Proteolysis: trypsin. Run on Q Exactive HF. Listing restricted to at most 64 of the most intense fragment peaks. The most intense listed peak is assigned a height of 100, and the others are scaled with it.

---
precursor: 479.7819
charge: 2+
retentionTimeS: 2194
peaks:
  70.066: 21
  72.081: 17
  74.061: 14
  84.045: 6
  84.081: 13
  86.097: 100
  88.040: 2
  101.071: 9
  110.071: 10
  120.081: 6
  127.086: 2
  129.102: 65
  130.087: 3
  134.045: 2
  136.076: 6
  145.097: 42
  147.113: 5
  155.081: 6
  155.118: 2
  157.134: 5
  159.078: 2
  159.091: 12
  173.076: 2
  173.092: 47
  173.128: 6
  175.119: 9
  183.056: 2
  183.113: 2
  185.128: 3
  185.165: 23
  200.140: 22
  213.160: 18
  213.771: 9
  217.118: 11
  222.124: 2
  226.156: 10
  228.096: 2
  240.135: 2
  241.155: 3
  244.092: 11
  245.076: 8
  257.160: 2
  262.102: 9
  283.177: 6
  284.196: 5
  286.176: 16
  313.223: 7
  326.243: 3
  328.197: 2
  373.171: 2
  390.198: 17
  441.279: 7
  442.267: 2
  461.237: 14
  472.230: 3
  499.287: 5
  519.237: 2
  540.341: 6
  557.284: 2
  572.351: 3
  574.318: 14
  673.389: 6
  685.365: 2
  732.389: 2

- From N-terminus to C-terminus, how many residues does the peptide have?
  It contains 9 residues.

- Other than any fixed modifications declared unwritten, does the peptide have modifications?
  No, there is none to report.

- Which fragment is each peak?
  - 134.045: y1 +D
- 262.102: y2 +Q
- 390.198: y3 +K
- 461.237: y4 +A
- 574.318: y5 +L
- 673.389: y6 +V
- 173.092: b2 +TA
- 286.176: b3 +I
- 244.092: y2-H2O
- 245.076: y2-NH3
- 373.171: y3-NH3
- 328.197: y6-H2O^2+
- 155.081: b2-H2O
- 74.061: a1
- 145.097: a2
- 157.134: internal-AI-CO
- 185.128: internal-AI
- 185.165: internal-IV-CO
- 200.140: internal-AK
- 213.160: internal-IV
- 257.160: internal-KQ
- 284.196: internal-AIV
- 313.223: internal-LAK
- 326.243: internal-IVL
- 441.279: internal-LAKQ
- 72.081: imm V
- 84.045: imm Q-NH3
- 84.081: imm K-NH3
- 86.097: imm L/I
- 88.040: imm D
- 101.071: imm Q

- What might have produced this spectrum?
  1. TAIVLAKQD: 99%

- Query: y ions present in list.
  y1, y2, y3, y4, y5 and y6.

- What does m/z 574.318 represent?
  Peak at m/z 574.318, assigned y5: the last 5 residues (LAKQD), charge 1+.